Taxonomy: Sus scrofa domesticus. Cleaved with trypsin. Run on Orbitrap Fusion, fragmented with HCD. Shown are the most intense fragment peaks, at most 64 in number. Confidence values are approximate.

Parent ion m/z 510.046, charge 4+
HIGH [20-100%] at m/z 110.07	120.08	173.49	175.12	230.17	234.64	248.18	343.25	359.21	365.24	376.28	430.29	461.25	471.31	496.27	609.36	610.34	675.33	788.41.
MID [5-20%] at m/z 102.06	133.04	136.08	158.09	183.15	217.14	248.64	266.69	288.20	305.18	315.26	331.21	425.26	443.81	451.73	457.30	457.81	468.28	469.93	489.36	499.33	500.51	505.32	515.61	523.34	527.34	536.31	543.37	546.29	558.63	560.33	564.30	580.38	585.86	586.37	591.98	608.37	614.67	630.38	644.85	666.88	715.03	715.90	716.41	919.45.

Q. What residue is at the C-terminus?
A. R, that is, arginine.

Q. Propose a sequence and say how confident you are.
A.
1. [TMT6plex]-LQHPLGVTWDEK[TMT6plex]R | almost certain

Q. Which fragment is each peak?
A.
* 102.06 = immonium E
* 110.07 = immonium H
* 158.09 = y1-NH3
* 175.12 = y1
* 230.17 = whole tag
* 266.69 = y2^2
* 315.26 = a1
* 331.21 = y3^2
* 343.25 = b1
* 471.31 = b2
* 580.38 = a3
* 608.37 = b3
* 610.34 = y8^2
* 666.88 = y9^2
* 788.41 = internal WDEK[TMT6plex]

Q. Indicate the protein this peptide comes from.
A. NHL repeat-containing protein 2 (A0A8D1FWK4), residues 474 to 486; it is shared, with other genes numbering 7.

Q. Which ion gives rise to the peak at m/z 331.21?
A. The peak at m/z 331.21 is y3^2: the last 3 residues (EKR), charge 2+.